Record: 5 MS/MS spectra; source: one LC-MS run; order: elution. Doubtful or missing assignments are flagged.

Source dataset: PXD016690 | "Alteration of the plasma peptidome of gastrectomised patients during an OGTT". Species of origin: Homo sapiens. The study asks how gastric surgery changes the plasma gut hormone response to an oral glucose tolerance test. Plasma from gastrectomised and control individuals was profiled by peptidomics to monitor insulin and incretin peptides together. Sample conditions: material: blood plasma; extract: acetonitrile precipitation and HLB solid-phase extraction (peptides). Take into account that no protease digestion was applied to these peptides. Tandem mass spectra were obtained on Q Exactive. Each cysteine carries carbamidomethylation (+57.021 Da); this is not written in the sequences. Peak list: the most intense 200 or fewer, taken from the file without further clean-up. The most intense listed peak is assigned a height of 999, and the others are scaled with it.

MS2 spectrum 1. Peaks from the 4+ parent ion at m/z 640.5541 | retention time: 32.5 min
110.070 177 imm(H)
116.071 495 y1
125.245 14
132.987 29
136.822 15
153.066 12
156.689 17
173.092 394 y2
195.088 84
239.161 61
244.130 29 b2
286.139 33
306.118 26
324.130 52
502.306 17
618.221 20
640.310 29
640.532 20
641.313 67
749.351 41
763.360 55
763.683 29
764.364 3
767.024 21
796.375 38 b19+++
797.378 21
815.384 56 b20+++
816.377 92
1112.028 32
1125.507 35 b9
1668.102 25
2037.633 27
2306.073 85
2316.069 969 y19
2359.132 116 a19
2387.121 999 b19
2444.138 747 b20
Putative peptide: KDVSEYSCRELHFTRYVTDGP (possible)

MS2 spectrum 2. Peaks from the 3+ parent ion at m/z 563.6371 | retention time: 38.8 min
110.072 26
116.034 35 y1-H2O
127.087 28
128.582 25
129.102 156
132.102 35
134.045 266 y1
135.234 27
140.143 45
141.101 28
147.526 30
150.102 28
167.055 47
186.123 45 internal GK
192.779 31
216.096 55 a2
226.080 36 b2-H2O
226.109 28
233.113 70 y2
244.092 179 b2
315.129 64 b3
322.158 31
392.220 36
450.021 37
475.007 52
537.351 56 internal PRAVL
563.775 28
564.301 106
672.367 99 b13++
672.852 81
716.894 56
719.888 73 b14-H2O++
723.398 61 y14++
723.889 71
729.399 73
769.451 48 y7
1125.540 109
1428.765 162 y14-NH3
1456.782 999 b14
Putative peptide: NEATGGKYVPRAVLVD (probable)
Chemical formula: C74H121N21O24 | Backbone bonds with an ion: 6 of 15

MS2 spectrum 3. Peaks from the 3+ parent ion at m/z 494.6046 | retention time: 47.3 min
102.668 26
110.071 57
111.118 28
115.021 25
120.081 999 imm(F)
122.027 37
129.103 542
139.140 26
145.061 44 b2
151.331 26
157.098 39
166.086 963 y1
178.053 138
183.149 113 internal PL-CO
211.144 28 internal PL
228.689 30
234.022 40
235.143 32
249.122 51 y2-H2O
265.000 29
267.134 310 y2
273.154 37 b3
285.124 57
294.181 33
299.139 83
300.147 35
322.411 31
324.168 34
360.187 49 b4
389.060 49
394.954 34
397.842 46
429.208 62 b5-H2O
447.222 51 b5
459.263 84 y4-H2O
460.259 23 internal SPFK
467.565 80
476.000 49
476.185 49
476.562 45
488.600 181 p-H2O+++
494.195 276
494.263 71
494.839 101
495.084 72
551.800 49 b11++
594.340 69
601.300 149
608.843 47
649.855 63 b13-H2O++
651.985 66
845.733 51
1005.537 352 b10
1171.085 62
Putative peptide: SGKSSPFKVSPLTF (confident)
Chemical formula: C69H108N16O20 | Backbone bonds with an ion: 8 of 13

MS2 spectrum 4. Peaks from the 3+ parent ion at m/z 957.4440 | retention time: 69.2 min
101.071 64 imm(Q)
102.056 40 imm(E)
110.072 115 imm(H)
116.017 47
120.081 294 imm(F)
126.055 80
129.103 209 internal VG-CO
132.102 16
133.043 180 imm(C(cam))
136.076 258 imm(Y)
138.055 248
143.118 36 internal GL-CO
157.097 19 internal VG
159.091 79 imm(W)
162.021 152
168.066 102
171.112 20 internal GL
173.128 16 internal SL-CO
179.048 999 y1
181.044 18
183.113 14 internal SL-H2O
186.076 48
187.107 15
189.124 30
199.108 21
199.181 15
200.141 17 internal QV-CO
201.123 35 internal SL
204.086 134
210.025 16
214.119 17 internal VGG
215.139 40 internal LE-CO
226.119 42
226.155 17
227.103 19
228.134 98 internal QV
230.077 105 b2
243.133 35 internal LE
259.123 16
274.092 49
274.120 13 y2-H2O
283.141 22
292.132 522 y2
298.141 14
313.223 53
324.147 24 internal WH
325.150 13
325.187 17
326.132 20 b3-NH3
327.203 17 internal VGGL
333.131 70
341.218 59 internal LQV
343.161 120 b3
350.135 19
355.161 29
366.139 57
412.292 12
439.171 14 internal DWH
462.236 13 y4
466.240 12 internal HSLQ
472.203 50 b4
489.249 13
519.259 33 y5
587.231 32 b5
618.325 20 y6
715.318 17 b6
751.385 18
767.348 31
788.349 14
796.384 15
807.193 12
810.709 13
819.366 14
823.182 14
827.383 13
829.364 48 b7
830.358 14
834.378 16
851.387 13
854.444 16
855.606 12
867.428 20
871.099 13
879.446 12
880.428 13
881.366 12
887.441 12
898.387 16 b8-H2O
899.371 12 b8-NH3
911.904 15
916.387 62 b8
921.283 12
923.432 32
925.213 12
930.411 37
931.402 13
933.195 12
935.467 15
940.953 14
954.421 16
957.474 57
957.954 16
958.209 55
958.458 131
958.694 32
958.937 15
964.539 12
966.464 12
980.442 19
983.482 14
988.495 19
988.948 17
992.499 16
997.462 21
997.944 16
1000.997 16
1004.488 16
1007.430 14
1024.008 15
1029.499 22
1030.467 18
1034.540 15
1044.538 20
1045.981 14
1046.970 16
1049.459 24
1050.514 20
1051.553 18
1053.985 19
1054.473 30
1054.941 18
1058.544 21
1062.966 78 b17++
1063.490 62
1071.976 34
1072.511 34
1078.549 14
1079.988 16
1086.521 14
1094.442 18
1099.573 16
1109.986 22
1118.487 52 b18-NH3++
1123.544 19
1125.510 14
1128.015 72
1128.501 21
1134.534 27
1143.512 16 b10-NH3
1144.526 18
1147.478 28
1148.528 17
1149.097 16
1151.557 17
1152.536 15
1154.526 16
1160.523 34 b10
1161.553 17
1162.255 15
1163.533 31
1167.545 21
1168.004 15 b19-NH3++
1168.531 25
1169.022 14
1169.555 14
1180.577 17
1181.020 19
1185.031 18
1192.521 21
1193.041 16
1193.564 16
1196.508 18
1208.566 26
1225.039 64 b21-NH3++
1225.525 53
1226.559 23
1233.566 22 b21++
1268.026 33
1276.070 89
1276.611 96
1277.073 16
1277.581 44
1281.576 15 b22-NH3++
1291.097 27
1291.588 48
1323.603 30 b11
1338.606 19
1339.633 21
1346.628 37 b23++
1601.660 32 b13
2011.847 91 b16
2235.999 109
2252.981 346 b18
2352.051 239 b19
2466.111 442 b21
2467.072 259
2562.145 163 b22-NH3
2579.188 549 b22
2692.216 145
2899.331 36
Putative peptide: NDLEDKNSPFYYDWHSLQVGGLIC (confident)
Chemical formula: C129H184N32O41S | Backbone bonds with an ion: 18 of 23

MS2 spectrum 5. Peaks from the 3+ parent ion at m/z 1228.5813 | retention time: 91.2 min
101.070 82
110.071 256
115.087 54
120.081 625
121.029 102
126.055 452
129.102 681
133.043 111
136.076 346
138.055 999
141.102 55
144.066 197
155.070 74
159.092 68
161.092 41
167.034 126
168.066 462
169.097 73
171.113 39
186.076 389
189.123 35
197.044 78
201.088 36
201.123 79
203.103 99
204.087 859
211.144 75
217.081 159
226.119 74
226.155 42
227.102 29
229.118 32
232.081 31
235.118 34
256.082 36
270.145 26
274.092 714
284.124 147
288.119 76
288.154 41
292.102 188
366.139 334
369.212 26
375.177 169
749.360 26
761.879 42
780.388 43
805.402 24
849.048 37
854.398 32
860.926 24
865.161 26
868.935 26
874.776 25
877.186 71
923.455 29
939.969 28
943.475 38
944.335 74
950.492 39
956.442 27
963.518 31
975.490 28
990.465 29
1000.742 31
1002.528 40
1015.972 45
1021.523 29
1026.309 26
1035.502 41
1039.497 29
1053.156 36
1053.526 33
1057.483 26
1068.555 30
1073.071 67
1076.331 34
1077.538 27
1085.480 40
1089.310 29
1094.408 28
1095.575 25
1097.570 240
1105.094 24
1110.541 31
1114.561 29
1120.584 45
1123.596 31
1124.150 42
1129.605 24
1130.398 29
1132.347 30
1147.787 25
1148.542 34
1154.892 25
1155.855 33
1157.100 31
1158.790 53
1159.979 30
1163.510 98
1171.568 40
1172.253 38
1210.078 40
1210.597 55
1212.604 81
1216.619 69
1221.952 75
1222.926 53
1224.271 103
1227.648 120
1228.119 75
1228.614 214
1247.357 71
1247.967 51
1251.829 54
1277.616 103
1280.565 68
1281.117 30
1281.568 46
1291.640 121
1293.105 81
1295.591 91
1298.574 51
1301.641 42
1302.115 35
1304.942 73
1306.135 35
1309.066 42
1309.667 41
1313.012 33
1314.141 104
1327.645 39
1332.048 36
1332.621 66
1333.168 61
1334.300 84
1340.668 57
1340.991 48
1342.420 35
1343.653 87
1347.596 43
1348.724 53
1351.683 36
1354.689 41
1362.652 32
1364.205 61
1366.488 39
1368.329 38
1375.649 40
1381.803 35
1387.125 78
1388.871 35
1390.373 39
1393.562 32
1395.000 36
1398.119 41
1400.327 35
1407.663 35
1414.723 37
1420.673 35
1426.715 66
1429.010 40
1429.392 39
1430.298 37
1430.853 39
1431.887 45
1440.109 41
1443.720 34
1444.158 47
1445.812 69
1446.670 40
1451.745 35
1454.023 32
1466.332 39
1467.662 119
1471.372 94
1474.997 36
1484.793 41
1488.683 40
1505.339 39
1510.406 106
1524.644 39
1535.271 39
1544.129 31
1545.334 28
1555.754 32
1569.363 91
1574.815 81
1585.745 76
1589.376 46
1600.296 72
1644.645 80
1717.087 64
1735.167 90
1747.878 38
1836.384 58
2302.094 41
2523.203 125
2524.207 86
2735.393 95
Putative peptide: no reliable match